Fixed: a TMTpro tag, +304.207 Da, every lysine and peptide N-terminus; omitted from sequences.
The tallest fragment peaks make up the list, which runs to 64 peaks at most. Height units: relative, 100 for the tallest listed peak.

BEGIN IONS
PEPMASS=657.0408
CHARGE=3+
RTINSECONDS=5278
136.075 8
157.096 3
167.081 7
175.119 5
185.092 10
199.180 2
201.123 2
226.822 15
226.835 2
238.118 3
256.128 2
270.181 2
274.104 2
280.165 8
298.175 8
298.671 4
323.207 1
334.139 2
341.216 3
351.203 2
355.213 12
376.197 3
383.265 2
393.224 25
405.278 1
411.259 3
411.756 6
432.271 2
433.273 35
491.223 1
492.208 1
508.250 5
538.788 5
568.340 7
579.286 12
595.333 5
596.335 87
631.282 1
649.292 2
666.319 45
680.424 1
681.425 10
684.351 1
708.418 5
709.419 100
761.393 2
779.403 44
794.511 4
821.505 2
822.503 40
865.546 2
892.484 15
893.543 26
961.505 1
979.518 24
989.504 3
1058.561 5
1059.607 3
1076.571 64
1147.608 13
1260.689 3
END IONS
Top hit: QYLIAPSILSADFAR (0.99)
Bonds covered: 13 of 14
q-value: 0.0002
Observed mass: 1968.101 Da
Stretches of unproven order: F13-A14
Explained peaks: y1 (175.119), y3 (393.224), y4 (508.250), y5 (579.286), y6 (666.319), y7 (779.403), y8 (892.484), y9 (979.518), y10 (1076.571), y10^2 (538.788), y11 (1147.608), y12 (1260.689), b1 (433.273), b2 (596.335), b3 (709.419), b4 (822.503), b5 (893.543), y3-NH3 (376.197), y4-NH3 (491.223), y6-NH3 (649.292), y7-H2O (761.393), y9-H2O (961.505), y10-H2O (1058.561), b7-H2O (1059.607), a1 (405.278), a2 (568.340), a3 (681.425), a4 (794.511), a5 (865.546), PS-CO internal (157.096), PS-H2O internal (167.081), PS internal (185.092), SI internal (201.123), APS-H2O internal (238.118), APS internal (256.128), SAD internal (274.104), PSI-H2O internal (280.165), PSI internal (298.175), ADF internal (334.139), PSIL internal (411.259), immonium Y (136.075)

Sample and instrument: The proteins were cleaved with trypsin. Acquisition instrument: Orbitrap Fusion Lumos.